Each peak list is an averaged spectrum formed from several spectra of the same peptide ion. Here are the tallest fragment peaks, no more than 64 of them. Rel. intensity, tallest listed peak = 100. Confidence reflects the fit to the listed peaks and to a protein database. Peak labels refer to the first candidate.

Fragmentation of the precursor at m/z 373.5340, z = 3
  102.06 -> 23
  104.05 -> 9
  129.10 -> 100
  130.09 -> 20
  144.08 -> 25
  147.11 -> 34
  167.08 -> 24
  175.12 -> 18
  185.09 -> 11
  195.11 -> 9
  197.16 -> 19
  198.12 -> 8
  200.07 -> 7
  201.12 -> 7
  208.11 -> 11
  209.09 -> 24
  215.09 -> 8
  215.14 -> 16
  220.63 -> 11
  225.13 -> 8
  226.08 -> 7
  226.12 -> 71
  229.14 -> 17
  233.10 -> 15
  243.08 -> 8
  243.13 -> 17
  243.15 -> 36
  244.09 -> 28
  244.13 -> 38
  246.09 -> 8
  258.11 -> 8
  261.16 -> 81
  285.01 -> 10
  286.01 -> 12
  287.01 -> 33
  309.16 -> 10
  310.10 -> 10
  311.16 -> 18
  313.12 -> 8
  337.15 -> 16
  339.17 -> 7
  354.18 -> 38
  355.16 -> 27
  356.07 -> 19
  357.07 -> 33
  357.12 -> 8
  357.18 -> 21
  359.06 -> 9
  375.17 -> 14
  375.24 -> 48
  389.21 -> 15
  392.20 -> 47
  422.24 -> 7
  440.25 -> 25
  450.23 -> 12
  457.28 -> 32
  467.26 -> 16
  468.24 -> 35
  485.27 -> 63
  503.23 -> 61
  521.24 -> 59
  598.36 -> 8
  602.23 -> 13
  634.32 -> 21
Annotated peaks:
147.11 y1
261.16 y2
392.20 y3
521.24 y4
634.32 y5
243.15 b2
485.27 b4
598.36 b5
129.10 y1-H2O
130.09 y1-NH3
244.13 y2-NH3
375.17 y3-NH3
503.23 y4-H2O
225.13 b2-H2O
226.12 b2-NH3
354.18 b3-H2O
355.16 b3-NH3
467.26 b4-H2O
468.24 b4-NH3
457.28 a4
215.14 int. EI-CO
226.08 int. NE-H2O
243.13 int. EI
244.09 int. NE
246.09 int. MN
339.17 int. NEI-H2O
357.18 int. NEI
102.06 imm. E
104.05 imm. M
Candidates:
1. KNEILEMNK (confidence 99%)
Chemical formula: C47H83N13O16S; Bonds covered: 6 of 8

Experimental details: Species: Homo sapiens. Precursor fragmentation: HCD.